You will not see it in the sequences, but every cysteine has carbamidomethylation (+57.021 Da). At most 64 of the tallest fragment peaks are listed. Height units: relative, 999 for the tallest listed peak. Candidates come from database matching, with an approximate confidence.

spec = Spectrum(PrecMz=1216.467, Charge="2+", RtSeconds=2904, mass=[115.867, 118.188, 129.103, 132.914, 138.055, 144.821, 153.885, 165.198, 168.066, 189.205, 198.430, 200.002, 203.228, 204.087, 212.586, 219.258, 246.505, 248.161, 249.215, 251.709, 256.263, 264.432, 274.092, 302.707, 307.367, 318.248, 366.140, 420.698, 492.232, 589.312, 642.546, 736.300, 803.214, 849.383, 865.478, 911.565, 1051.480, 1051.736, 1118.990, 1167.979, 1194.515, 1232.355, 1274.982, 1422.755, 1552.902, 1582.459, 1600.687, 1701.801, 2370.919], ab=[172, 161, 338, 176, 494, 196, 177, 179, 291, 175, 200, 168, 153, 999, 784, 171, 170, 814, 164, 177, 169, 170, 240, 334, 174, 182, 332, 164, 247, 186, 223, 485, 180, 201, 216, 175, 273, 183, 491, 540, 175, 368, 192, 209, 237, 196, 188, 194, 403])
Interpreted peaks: {"y2 +TK": 248.161, "y4 +ED": 492.232, "y6 +ED": 736.300, "y7 +I": 849.383, "y9 +TT": 1051.480, "y1-H2O": 129.103}
First choice: S(+79.97)DGVKESSES(+79.97)TNTTIEDEDTK
ID confidence: unlikely
Lower-ranked matches: S(+79.97)DGVKESS(+79.97)ESTNTTIEDEDTK (unlikely); S(+79.97)DGVKES(+79.97)SESTNTTIEDEDTK (unlikely); S(+79.97)DGVKESSEST(+79.97)NTTIEDEDTK (unlikely)
Same sequence; the site is what is uncertain.
Neutral mass: 2430.919 Da

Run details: Organism(s): Homo sapiens. Cryostat sections lysed in SDS/DTT, alkylated, ethanol precipitated; lysines chemically acetylated with NAS-d3 for global/acetylome, or Fe(III)-IMAC phosphopeptide enrichment; tryptic digestion; nanoLC C18 on Q Exactive HF-X, top20 or top15 DDA. Sample conditions: material: brain tissue, CA1 field of hippocampus; clinical group: Alzheimer's disease (Braak stage III-IV); extract: Fe(III)-IMAC phosphopeptide enrichment. The proteins underwent trypsin digestion. Peptide fragmentation: HCD.